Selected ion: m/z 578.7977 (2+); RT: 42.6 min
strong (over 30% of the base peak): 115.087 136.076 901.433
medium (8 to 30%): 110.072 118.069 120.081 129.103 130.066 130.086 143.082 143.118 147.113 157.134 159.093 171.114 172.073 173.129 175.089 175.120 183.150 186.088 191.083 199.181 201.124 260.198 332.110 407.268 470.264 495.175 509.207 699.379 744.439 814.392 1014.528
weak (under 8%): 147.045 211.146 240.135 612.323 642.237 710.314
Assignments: y1 +K 147.11, y2 +I 260.20, y3 +F 407.27, y5 +EY 699.38, y7 +SD 901.43, y8 +L 1014.53, b2 +AA 143.08, y1-H2O 129.10, y1-NH3 130.09, a2 115.09, int(LS-CO) 173.13, int(LS) 201.12, int(SDE) 332.11, int(SDEY) 495.18, immonium F 120.08, immonium Y 136.08
Plausible peptides:
1. AALSDEYFIK (prob. 0.99)
Molecular formula: C54H81N11O17
Calculated monoisotopic mass: 1155.5812 Da
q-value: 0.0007
Precursor neutral mass: 1155.581 Da

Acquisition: Proteolysis: trypsin. Tandem mass spectra were obtained by HCD.